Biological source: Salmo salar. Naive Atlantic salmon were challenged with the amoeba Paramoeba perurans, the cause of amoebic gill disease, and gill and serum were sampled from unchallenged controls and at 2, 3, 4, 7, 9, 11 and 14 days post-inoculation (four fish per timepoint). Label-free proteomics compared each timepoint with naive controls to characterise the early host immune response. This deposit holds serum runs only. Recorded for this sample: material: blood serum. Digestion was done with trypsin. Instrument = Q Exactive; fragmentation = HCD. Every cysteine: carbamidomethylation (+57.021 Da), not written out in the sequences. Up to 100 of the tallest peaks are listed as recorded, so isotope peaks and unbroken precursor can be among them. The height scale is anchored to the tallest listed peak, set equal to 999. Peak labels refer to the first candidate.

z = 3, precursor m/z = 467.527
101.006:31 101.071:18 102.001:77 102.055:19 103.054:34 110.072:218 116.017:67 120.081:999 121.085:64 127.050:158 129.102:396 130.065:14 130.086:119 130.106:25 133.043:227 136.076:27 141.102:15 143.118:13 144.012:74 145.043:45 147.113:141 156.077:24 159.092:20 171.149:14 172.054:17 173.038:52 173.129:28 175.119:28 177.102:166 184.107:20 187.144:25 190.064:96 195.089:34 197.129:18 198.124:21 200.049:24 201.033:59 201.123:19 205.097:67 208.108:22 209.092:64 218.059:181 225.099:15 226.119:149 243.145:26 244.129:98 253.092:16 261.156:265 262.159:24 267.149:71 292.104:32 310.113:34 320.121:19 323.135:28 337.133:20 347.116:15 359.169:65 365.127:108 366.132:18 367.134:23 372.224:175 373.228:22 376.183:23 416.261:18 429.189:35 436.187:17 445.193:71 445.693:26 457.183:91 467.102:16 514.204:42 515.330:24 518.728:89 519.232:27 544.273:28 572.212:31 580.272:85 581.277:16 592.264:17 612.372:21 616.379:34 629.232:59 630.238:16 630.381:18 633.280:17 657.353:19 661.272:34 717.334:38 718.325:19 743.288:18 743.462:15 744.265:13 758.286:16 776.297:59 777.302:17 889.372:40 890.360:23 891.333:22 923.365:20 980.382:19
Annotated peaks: imm. H at 110.072 | imm. F at 120.081 | imm. F 13C at 121.085 | y(1)-H2O at 129.102 | y(1)-NH3 at 130.086 | y(1)-H2O 13C at 130.106 | a(1) at 133.043 | y(1) at 147.113 | internal-GF-CO at 177.102 | a(2) at 190.064 | internal-HG at 195.089 | b(2)-H2O at 200.049 | internal-GF at 205.097 | b(2) at 218.059 | internal-DH-CO at 225.099 | y(2)-H2O at 243.145 | y(2)-NH3 at 244.129 | internal-DH at 253.092 | y(2) at 261.156 | y(2) 13C at 262.159 | internal-GDH at 310.113 | internal-FGD at 320.121 | a(3) at 337.133 | b(3)-H2O at 347.116 | y(6)++ at 359.169 | b(3) at 365.127 | b(3) 13C at 366.132 | internal-GDHG at 367.134 | y(3) at 376.183 | y(8)-H2O++ at 436.187 | y(8)++ at 445.193 | y(8)++ 13C at 445.693 | internal-FGDH at 457.183 | y(9)++ at 518.728 | y(9)++ 13C at 519.232 | y(5) at 580.272 | y(5) 13C at 581.277 | y(10)++ at 592.264 | y(6) at 717.334 | y(8) at 889.372
Peptide: CGFFGDHGFDNK
Confidence in the match: very strong, 99%
Molecular formula: C62H81N17O19S
Bonds covered: 8 of 11
Measured neutral mass: 1399.559 Da
Order not shown by the fragments: C1-G2, G5-D6, G8-F9
Likely also present: KTVTLSIIGDPGAK (3+, m/z 467.28): y(4) at 372.224 | y(6) at 544.273 | b(6) at 630.381 | y(7) at 657.353 | b(7) at 743.462